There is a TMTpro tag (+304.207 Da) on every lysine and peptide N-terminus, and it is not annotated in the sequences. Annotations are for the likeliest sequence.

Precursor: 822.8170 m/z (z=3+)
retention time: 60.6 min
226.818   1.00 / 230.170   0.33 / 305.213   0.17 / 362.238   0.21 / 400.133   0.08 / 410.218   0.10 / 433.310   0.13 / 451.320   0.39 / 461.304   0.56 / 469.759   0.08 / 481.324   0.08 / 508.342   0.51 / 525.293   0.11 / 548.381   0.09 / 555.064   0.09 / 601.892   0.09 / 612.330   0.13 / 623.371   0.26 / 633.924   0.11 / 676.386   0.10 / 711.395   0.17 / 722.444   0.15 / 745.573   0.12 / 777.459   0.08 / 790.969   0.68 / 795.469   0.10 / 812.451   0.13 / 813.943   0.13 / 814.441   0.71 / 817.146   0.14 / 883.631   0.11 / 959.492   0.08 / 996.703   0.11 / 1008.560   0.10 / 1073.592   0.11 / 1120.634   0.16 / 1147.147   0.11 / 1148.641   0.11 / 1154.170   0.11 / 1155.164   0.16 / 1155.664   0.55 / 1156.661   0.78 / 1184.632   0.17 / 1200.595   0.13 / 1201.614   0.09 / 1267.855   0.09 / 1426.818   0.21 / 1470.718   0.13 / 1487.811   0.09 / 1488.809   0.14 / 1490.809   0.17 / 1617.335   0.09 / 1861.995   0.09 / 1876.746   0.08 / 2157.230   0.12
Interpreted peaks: 451.320 (y1), 883.631 (y2), 996.703 (y3), 548.381 (y4++), 633.924 (y6++), 362.238 (b1), 525.293 (b2), 612.330 (b3), 711.395 (b4), 812.451 (b5), 1200.595 (b9), 1470.718 (b12), 1008.560 (b14++), 433.310 (y1-H2O), 817.146 (precursor-NH3+++), 305.213 (cleaved tag)
Interpretation: GYSVTTATDGNVLKK - 99%
Chemical formula: C91[13C]21H187N21[15N]6O33
Theoretical neutral mass: 2465.4311 Da
Precursor error: -0.8 ppm
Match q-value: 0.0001

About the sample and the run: Proteins were subjected to digestion with trypsin. Measurements were performed with Orbitrap Fusion Lumos as the instrument.